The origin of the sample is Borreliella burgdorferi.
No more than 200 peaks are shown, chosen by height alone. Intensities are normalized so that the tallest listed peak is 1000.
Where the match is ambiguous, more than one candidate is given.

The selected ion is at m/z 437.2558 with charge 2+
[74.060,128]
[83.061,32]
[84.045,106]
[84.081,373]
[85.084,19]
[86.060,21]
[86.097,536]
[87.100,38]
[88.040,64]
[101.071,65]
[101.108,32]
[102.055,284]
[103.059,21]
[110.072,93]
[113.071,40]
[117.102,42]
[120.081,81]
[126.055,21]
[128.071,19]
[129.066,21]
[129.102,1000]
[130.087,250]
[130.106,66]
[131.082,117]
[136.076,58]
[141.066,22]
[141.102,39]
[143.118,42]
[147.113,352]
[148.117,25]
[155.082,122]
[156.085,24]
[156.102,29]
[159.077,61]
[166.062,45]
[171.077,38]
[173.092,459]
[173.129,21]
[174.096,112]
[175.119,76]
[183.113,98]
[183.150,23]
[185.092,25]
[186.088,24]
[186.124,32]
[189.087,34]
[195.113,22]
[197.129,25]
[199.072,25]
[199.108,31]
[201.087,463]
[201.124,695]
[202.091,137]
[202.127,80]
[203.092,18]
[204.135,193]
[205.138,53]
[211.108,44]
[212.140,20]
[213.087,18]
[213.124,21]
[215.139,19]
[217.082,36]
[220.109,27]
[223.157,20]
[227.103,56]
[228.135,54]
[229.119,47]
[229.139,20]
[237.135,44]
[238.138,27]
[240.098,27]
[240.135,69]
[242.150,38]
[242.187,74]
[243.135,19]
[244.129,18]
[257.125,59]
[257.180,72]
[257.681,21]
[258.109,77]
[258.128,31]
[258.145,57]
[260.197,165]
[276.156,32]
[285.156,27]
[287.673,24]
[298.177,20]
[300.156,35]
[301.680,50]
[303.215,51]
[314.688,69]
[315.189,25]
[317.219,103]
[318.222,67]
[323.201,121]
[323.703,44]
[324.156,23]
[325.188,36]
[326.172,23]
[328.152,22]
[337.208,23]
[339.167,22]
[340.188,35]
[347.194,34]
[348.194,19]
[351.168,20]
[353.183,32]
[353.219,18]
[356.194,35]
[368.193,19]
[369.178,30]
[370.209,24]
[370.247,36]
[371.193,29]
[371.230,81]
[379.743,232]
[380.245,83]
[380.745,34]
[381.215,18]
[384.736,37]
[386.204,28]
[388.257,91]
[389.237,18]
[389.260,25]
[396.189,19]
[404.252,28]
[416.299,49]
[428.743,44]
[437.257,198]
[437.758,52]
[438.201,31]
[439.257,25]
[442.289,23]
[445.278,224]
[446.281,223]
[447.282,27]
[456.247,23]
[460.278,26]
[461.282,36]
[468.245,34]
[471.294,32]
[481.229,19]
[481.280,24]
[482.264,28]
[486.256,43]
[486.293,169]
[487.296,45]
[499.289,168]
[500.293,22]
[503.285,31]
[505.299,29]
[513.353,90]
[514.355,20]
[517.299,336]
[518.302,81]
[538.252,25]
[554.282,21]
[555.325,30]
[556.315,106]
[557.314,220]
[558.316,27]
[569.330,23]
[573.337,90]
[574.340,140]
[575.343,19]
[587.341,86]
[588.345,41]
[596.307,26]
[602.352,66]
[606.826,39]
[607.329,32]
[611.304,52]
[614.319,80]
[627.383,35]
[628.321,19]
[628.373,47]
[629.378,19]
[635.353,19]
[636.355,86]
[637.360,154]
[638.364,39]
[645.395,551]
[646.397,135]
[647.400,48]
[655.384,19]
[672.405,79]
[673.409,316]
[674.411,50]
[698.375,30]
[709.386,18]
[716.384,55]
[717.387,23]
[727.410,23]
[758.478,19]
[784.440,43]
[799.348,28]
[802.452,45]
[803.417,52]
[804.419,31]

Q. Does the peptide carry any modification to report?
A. Yes, the following: deamidation on N3.

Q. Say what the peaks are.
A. 129.10 y(1)-H2O; 86.10 immonium L/I; 84.08 immonium K-NH3; 147.11 y(1); 517.30 y(4); 102.06 immonium E; 130.09 y(1)-NH3; 437.26 precursor^2; 499.29 y(4)-H2O; 260.20 y(2); 84.05 immonium E-H2O; 388.26 y(3); 518.30 y(4) isotope; 371.23 y(3)-NH3; 614.32 b(5); 242.19 b(2); 130.11 y(1)-H2O isotope; 101.07 immonium Q; 437.76 precursor^2 isotope; 428.74 precursor-NH3^2; 486.26 b(4); 87.10 immonium L/I isotope; 370.25 y(3)-H2O; 340.19 b(3)-NH3; 468.25 b(4)-H2O; 101.11 a(1); 596.31 b(5)-H2O; 389.26 y(3) isotope; 148.12 y(1) isotope; 500.29 y(4)-H2O isotope; 103.06 immonium E isotope; 85.08 immonium K-NH3 isotope; 709.39 b(6)-H2O

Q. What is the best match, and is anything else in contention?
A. KIN(deam)EQIK
Match confidence: almost certain
Next best: none

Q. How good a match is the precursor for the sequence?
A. By calculation the m/z is 437.2556, which means an error of +0.4 ppm.